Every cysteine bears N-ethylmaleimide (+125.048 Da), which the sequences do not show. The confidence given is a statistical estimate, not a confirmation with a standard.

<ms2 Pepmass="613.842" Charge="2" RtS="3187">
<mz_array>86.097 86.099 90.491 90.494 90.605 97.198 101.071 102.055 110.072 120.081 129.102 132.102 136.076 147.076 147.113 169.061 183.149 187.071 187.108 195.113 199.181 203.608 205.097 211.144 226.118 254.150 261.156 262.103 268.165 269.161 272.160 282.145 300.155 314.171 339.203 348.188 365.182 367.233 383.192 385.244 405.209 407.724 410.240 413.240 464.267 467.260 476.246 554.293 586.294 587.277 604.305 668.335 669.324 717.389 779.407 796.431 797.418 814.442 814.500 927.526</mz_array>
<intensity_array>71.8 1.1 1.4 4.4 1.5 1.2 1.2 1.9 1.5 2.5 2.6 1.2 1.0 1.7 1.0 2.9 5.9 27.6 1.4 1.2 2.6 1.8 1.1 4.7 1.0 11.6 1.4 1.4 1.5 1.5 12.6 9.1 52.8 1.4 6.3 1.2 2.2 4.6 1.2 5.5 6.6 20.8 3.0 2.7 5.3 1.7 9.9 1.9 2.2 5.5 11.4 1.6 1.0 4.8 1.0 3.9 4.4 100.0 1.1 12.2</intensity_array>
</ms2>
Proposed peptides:
- EGIIPIQAGSNK (99%)
Modifications: none
Intensity explained: 88%
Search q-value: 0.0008
Taxon: Caenorhabditis elegans
Measured neutral mass: 1225.669 Da
Peptide ends: one end was not made by the enzyme
Explained peaks:
- 86.097: Imm-L/I
- 101.071: Imm-Q
- 102.055: a1
- 129.102: y1-H2O
- 147.113: y1
- 169.061: b2-H2O
- 183.149: internal-IP-CO
- 187.071: b2
- 211.144: internal-IP
- 261.156: y2
- 272.160: a3
- 282.145: b3-H2O
- 300.155: b3
- 339.203: internal-PIQ
- 348.188: y3
- 385.244: a4
- 405.209: y4
- 407.724: y8^2+
- 410.240: internal-PIQA
- 413.240: b4
- 464.267: y9^2+
- 467.260: internal-PIQAG
- 476.246: y5
- 554.293: internal-PIQAGS
- 586.294: y6-H2O
- 587.277: y6-NH3
- 604.305: y6
- 717.389: y7
- 796.431: y8-H2O
- 797.418: y8-NH3
- 814.442: y8
- 927.526: y9

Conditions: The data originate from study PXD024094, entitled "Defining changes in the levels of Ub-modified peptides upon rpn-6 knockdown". The sample was taken from Caenorhabditis elegans. Experimental condition: material: whole worms; genotype: wild type; time: day 5 of adulthood; extract: diGly (K-ε-GG) peptide enrichment; treatment: vector RNAi (control). Cleavage enzyme: trypsin. Fragment spectra were generated by HCD and measured on Q Exactive HF.